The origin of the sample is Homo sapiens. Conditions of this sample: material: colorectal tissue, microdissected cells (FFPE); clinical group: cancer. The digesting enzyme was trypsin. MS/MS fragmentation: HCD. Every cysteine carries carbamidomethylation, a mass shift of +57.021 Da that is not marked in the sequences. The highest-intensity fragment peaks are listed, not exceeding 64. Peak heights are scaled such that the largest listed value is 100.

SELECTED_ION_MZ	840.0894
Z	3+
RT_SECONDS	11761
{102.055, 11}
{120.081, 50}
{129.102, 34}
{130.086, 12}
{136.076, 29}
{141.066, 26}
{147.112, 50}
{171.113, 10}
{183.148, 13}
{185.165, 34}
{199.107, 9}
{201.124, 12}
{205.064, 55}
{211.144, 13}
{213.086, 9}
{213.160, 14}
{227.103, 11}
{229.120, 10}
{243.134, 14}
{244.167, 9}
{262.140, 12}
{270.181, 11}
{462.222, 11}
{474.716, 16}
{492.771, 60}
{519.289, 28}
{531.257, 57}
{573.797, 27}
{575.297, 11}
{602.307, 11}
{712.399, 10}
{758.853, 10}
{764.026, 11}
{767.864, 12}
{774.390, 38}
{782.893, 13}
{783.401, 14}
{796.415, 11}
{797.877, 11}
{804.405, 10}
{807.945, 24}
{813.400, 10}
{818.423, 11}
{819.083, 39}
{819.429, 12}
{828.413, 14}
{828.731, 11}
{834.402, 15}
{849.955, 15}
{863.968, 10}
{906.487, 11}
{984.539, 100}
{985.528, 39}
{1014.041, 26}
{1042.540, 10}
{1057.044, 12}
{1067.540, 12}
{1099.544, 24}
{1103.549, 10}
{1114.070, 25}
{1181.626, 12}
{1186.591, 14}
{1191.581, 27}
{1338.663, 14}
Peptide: M(+15.99)GSNSEVARLLASSDPLAQIAEDK
Confidence: 99%
Mods: oxidation on M1
Chemical formula: C104H176N30O40S
Calculated mass: 2517.2381 Da
Bonds covered: 14 of 23
Interpreted peaks:
102.06	E immonium
129.10	y1-H2O
130.09	y1-NH3
141.07	b2-CH4SO
147.11	y1
171.11	int VA
183.15	int PL-CO
201.12	int EV-CO
205.06	b2
211.14	int PL
213.09	int DP
229.12	int EV
262.14	y2
462.22	y4
474.72	b9++
492.77	y9++
531.26	b10++
575.30	y5
758.85	b15-H2O++
767.86	b15++
774.39	y7
834.40	precursor-NH3+++
863.97	y16++
984.54	y9
1057.04	y20++
1099.54	y10
1114.07	y21++
1181.63	b12-CH4SO
1186.59	y11